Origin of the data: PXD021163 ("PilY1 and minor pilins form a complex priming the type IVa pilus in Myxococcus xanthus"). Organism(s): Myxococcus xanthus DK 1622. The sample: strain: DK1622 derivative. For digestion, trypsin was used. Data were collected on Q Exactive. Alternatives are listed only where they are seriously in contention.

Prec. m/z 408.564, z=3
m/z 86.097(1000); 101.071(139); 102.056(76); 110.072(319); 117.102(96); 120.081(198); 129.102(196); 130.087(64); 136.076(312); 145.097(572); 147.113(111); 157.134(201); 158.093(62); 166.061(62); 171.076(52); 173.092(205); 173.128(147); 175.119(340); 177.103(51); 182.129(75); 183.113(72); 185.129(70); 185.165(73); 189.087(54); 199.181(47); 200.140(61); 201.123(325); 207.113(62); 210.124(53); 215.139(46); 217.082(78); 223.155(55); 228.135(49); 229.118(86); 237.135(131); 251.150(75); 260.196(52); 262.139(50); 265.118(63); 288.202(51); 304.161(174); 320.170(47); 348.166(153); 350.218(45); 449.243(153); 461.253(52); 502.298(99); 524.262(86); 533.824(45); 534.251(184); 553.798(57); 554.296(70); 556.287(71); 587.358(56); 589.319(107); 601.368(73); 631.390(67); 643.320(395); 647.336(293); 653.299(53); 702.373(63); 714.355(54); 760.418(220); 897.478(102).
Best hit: VQVHLLTEER
How sure: confident
Intensity explained: 40%
Protein match: Adventurous gliding motility protein AgmK (agmK, Q1D2V1)
Precursor neutral mass: 1222.670 Da
Fragment assignments: immonium L/I 86.10, y1+ 175.12, immonium H 110.07, y5+ 647.34, y6+ 760.42, y4+ 534.25, y2+ 304.16, y7++ 449.24, immonium Q 101.07, y7+ 897.48, immonium E 102.06, y9-NH3++ 554.30, y1-NH3+ 158.09, a2+ 200.14, y9-H2O++ 553.80, b2-H2O+ 210.12, b2+ 228.14, internal-VHL 350.22